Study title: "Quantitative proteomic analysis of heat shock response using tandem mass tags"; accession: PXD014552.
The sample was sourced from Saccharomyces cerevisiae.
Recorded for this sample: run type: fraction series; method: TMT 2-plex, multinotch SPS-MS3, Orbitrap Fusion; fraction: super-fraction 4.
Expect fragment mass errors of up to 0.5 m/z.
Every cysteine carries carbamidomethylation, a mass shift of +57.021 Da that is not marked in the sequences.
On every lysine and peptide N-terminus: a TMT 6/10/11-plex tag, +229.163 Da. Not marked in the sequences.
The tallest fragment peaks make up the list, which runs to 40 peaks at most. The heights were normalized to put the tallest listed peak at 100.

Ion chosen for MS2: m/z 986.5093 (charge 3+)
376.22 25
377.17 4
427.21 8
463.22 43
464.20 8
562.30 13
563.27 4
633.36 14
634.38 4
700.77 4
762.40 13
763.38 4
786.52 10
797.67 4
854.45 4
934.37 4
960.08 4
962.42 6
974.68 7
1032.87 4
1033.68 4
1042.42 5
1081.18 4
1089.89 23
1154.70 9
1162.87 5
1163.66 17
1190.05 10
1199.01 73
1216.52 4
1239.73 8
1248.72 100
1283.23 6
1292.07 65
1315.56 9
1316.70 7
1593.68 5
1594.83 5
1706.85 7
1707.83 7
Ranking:
* LSLSGVNDSNVDYLCESLEAVSK (secure)
Modifications: only the fixed ones; Precursor mass error: -1.5 ppm; Bond coverage: 13 of 22; Precursor neutral mass: 2956.506 Da; Stretches of unproven order: L1-V6, N7-N10, D12-Y13
Assigned peaks:
y1 376.22
y1 M+1 377.17
y2 463.22
y2 M+1 464.20
y3 562.30
y3 M+1 563.27
y4 633.36
y4 M+1 634.38
y5 762.40
y5 M+1 763.38
b6 786.52
b15²⁺ 934.37
y7 962.42
b17-H2O²⁺ 1032.87
b17²⁺ 1042.42
b18-H2O²⁺ or b18-NH3²⁺ 1089.89
b19²⁺ 1162.87
b20-H2O²⁺ or b20-NH3²⁺ 1190.05
b20²⁺ 1199.01
b10 1216.52
b22²⁺ 1292.07
b11 1315.56
b11 M+1 1316.70
b13 1593.68
b13 M+1 1594.83
b14 1706.85
b14 M+1 1707.83